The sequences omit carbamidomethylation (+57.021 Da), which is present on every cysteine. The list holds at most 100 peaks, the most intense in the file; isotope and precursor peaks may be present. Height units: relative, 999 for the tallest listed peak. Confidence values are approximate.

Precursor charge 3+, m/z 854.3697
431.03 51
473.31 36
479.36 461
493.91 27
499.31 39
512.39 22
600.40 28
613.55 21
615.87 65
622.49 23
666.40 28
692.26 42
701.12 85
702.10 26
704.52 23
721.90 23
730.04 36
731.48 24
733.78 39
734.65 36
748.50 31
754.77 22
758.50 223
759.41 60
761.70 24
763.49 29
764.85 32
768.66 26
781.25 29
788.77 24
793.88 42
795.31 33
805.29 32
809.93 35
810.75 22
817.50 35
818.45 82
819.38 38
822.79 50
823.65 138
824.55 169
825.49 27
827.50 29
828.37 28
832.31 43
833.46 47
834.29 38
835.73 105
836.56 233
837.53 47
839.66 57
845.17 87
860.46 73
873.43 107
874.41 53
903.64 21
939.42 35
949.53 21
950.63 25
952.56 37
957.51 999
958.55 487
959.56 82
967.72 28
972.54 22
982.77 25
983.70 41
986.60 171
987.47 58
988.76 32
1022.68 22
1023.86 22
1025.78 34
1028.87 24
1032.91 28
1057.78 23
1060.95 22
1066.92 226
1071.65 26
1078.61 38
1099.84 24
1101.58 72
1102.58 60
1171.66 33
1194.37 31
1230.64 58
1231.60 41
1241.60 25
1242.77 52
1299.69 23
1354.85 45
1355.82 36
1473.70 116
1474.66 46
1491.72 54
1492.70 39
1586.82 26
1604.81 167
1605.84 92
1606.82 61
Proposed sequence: [Formyl]-RGEQCVDIDECTIPPYCHQR (confidence 80%) / another sequence or form (confidence 20%)
Annotation:
m/z 600.40: y4
m/z 763.49: y5
m/z 860.46: y6
m/z 957.51: y7
m/z 479.36: y7^2
m/z 1171.66: y9
m/z 666.40: y10^2
m/z 845.17: y13^2
m/z 499.31: b4
m/z 758.50: b6
m/z 873.43: b7
m/z 986.60: b8
m/z 1101.58: b9
m/z 1230.64: b10
m/z 615.87: b10^2
m/z 1491.72: b12
m/z 1604.81: b13
m/z 1473.70: b12-H2O
m/z 759.41: b6 M+1
m/z 874.41: b7 M+1
m/z 958.55: y7 M+1
m/z 987.47: b8 M+1
m/z 1102.58: b9 M+1
m/z 1231.60: b10 M+1
m/z 1492.70: b12 M+1
m/z 1605.84: b13 M+1

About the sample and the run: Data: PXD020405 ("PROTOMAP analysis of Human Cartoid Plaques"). The sample derives from Homo sapiens. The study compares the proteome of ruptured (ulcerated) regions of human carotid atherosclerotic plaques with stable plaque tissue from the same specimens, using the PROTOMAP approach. Conditions of this sample: material: carotid atherosclerotic plaque tissue; clinical group: carotid atherosclerosis; method: SDS-PAGE in-gel tryptic digest, label-free LC-MS/MS; fraction: gel band 9. Protease: trypsin. The method of fragmentation was CID. Fragment m/z values are accurate only to about 0.5.